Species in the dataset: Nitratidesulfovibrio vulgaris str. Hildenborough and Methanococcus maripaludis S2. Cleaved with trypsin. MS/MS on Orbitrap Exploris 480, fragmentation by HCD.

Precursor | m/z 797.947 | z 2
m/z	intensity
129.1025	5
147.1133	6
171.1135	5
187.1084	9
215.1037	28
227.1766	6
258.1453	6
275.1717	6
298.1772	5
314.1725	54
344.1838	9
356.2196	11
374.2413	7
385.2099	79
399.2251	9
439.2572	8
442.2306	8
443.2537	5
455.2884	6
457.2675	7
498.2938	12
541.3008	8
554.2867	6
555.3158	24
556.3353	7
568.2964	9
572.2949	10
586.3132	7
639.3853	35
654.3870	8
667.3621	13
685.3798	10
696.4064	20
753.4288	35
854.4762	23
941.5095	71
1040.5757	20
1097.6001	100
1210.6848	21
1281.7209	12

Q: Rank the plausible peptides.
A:
* DVVAIGVSTGGPPAVQK [0.99]

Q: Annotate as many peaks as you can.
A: 147.1133 y1; 275.1717 y2; 374.2413 y3; 639.3853 y6; 696.4064 y7; 753.4288 y8; 854.4762 y9; 941.5095 y10; 1040.5757 y11; 1097.6001 y12; 1210.6848 y13; 1281.7209 y14; 215.1037 b2; 314.1725 b3; 385.2099 b4; 498.2938 b5; 555.3158 b6; 654.3870 b7; 129.1025 y1-H2O; 258.1453 y2-NH3; 187.1084 a2; 171.1135 int. VA

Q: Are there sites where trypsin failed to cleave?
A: No site was missed.

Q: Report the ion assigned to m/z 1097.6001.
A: It is y12 at m/z 1097.6001: the last 12 residues (GVSTGGPPAVQK), charge 1+.

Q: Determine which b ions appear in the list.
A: b2, b3, b4, b5, b6 and b7.